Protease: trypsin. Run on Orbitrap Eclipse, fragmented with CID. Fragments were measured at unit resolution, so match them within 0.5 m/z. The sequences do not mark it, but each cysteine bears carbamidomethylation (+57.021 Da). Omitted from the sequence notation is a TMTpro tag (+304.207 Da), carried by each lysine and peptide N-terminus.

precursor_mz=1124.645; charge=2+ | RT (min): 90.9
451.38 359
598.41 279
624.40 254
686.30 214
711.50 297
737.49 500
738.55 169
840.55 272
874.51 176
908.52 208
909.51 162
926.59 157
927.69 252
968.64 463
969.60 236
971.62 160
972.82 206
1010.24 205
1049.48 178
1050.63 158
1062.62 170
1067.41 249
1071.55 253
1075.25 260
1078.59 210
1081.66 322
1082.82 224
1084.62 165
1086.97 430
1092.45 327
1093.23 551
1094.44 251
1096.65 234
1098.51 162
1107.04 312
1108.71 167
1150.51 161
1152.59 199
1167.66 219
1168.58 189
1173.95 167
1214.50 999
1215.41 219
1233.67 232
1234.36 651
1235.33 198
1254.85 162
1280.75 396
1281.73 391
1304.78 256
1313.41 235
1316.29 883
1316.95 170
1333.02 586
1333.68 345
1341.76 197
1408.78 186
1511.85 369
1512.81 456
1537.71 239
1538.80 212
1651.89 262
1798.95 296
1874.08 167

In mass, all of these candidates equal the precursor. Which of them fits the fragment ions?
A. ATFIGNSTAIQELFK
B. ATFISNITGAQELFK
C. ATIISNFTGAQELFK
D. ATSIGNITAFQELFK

Option A, ATFIGNSTAIQELFK.

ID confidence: 99%
Annotated peaks: y1 451.38 | y2 598.41 | b3 624.40 | y3 711.50 | b4 737.49 | b4 M+1 738.55 | y4 840.55 | b6 908.52 | y5 968.64 | y5 M+1 969.60 | b8-H2O 1078.59 | y6 1081.66 | y6 M+1 1082.82 | b8 1096.65 | y7 1152.59 | b9 1167.66 | b9 M+1 1168.58 | b10 1280.75 | b10 M+1 1281.73 | b11 1408.78 | y11 1511.85 | b12 1537.71 | b12 M+1 1538.80